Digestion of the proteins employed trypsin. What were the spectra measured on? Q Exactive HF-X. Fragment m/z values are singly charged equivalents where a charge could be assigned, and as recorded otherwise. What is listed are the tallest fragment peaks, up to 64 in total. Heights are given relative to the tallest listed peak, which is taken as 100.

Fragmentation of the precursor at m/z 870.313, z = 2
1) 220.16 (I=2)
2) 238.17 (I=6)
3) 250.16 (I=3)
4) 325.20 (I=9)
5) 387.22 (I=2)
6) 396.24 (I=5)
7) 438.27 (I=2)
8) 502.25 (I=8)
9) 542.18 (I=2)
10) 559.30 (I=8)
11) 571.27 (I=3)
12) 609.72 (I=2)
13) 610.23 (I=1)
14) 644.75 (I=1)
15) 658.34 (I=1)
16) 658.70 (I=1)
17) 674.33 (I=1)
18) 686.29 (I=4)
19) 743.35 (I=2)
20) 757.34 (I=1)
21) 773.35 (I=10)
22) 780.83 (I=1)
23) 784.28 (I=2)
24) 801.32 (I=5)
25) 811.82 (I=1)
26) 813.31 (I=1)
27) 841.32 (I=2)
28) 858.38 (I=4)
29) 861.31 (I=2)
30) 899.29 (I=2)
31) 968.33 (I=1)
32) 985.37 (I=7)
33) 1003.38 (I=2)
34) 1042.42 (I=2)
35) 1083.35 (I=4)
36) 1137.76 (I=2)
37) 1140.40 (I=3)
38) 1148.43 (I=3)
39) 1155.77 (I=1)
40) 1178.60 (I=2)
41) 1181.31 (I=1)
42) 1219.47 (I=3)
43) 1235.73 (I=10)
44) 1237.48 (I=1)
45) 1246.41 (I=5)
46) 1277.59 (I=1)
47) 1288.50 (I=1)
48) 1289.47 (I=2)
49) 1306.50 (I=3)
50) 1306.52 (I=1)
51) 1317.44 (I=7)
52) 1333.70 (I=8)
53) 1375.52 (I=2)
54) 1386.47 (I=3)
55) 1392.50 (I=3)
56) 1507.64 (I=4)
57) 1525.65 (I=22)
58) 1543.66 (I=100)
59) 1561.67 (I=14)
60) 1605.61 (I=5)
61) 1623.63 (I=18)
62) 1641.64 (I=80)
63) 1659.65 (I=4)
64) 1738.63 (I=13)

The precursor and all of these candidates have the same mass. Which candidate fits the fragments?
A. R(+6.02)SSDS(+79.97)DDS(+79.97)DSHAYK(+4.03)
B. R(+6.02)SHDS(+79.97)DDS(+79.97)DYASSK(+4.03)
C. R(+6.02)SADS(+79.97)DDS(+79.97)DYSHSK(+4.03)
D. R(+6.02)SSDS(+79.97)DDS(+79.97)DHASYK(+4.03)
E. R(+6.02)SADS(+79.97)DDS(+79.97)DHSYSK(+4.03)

B, sequence R(+6.02)SHDS(+79.97)DDS(+79.97)DYASSK(+4.03). Matched b and y ions: 1 for A, 12 for B, 2 for C, 1 for D and 2 for E.

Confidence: very high, 99%
Peak labels: y2-H2O+ 220.16 | y2+ 238.17 | b2+ 250.16 | y3+ 325.20 | b3+ 387.22 | y4+ 396.24 | b4+ 502.25 | b9-H3PO4++ 542.18 | y5+ 559.30 | b5-H3PO4+ 571.27 | y6+ 674.33 | b6-H3PO4+ 686.29 | y7-H3PO4+ 743.35 | b6+ 784.28 | b7-H3PO4+ 801.32 | y7+ 841.32 | y8-H3PO4+ 858.38 | precursor-H2O++ 861.31 | b7+ 899.29 | b8-H3PO4+ 968.33 | b9-H3PO4+ 1083.35 | y10-H3PO4+ 1140.40 | b9+ 1181.31 | b10-H3PO4+ 1246.41 | b11-H3PO4+ 1317.44 | y12-H3PO4+ 1392.50